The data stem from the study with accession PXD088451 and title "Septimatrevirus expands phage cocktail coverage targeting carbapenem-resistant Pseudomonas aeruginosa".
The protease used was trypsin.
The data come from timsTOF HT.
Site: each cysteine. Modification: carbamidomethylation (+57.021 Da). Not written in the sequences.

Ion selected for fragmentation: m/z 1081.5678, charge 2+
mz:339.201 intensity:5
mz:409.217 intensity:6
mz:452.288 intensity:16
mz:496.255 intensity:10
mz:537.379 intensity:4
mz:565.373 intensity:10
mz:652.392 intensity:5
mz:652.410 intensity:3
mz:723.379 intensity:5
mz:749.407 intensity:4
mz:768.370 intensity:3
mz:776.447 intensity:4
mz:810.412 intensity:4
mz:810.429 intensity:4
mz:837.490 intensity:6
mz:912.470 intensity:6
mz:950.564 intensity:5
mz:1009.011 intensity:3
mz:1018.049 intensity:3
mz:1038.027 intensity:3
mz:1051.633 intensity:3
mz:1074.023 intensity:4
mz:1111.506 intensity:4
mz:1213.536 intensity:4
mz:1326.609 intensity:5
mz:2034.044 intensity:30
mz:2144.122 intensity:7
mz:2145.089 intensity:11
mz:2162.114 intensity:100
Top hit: GAPLLLSNALTDDASNLSYAR
Est. probability: 99%
Molecular formula: C93H152N26O33 | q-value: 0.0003 | Precursor neutral mass: 2161.121 Da | Order not fixed by the main ion series: G1-A2, P3-L4, N8-A9, D12-A14, N16-L17, Y19-R21
Annotated peaks:
mz:339.201 intensity:5 assignment:b4
mz:409.217 intensity:6 assignment:y3
mz:452.288 intensity:16 assignment:b5
mz:496.255 intensity:10 assignment:y4
mz:537.379 intensity:4 assignment:a6
mz:565.373 intensity:10 assignment:b6
mz:652.392 intensity:5 assignment:unassigned
mz:652.410 intensity:3 assignment:b7
mz:723.379 intensity:5 assignment:y6
mz:749.407 intensity:4 assignment:b8-NH3
mz:768.370 intensity:3 assignment:unassigned
mz:776.447 intensity:4 assignment:unassigned
mz:810.412 intensity:4 assignment:y7
mz:810.429 intensity:4 assignment:unassigned
mz:837.490 intensity:6 assignment:b9
mz:912.470 intensity:6 assignment:y17++
mz:950.564 intensity:5 assignment:b10
mz:1009.011 intensity:3 assignment:y19-NH3++
mz:1018.049 intensity:3 assignment:unassigned
mz:1038.027 intensity:3 assignment:unassigned
mz:1051.633 intensity:3 assignment:b11
mz:1074.023 intensity:4 assignment:unassigned
mz:1111.506 intensity:4 assignment:y10
mz:1213.536 intensity:4 assignment:unassigned
mz:1326.609 intensity:5 assignment:unassigned
mz:2034.044 intensity:30 assignment:y19
mz:2144.122 intensity:7 assignment:unassigned
mz:2145.089 intensity:11 assignment:unassigned
mz:2162.114 intensity:100 assignment:precursor